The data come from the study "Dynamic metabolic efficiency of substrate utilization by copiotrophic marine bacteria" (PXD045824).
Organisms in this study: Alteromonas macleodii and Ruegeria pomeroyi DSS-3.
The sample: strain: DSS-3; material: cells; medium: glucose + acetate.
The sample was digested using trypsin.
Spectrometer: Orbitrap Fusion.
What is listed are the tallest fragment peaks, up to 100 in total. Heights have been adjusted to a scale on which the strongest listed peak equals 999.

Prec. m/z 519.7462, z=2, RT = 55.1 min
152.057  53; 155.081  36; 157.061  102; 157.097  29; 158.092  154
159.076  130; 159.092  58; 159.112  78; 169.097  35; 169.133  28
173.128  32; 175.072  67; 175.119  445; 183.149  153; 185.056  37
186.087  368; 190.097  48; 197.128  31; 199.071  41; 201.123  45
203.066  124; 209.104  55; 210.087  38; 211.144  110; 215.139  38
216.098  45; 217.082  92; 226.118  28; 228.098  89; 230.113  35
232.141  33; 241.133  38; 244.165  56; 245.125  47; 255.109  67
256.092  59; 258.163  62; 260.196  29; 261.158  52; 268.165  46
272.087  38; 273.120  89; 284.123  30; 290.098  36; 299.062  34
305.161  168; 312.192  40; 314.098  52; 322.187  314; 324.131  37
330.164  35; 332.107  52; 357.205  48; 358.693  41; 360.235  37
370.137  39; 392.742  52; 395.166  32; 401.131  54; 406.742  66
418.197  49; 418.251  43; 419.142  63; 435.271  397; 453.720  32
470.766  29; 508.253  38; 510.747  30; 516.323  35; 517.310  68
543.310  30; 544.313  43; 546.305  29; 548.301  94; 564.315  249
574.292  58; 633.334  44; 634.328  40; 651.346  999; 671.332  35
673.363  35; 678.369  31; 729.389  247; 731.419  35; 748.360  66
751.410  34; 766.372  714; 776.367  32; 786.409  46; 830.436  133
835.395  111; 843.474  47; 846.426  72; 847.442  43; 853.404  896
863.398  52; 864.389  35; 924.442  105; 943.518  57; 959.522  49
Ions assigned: {"y1 +R": 175.119, "y2 +F": 322.187, "y3 +I": 435.271, "y4 +E": 564.315, "y5 +S": 651.346, "y6 +D": 766.372, "y7 +S": 853.404, "y8 +A": 924.442, "b3 +GGA": 186.087, "b4 +S": 273.120, "y2-NH3": 305.161, "y4-H2O": 546.305, "y5-H2O": 633.334, "y6-H2O": 748.360, "y7-H2O": 835.395, "y7-H2O^2": 418.197, "y8-H2O^2": 453.720, "b4-H2O": 255.109, "b5-H2O": 370.137, "a3": 158.092, "a4": 245.125, "AS internal": 159.076, "SD-CO internal": 175.072, "SD-H2O internal": 185.056, "SE-H2O internal": 199.071, "SD internal": 203.066, "GAS internal": 216.098, "SE internal": 217.082, "IF internal": 261.158, "SDS-H2O internal": 272.087, "SDS internal": 290.098, "DSE-H2O internal": 314.098, "SEI internal": 330.164, "DSE internal": 332.107, "SDSE internal": 419.142}
Proposed peptide: GGASDSEIFR, 99%
Modifications: none; Mass error: +0.1 ppm; Bonds covered: 8 of 9; Source protein: Formate dehydrogenase, gamma subunit (SPO1794, Q5LSH4); Residues the ladder does not order: none